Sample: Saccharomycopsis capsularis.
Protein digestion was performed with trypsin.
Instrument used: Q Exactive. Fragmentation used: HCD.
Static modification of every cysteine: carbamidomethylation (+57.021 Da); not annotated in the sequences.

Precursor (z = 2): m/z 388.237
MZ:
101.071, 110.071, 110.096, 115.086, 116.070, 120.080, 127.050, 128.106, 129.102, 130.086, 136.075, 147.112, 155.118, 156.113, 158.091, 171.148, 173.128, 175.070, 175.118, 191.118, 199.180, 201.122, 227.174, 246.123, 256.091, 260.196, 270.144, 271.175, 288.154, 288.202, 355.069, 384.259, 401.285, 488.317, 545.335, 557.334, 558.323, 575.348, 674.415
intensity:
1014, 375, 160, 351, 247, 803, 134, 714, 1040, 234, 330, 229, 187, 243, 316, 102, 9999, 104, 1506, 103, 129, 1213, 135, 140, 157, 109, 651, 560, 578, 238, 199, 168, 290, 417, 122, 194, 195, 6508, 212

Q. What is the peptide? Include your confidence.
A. TVSSIIR - 85%; alternatively TVSSLLR - 15%
These differ only by I and L, which have the same mass.

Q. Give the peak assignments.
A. {"175.118": "y1", "288.202": "y2", "401.285": "y3", "488.317": "y4", "575.348": "y5", "674.415": "y6", "201.122": "b2", "288.154": "b3", "158.091": "y1-17", "271.175": "y2-17", "384.259": "y3-17", "557.334": "y5-18", "558.323": "y5-17", "270.144": "b3-18", "173.128": "a2", "175.070": "internal-SS", "199.180": "internal-II-28", "227.174": "internal-II"}

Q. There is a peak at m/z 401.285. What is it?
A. m/z 401.285 is assigned as y3, that is, the last 3 residues (IIR), charge 1+.

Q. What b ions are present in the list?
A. b2 and b3.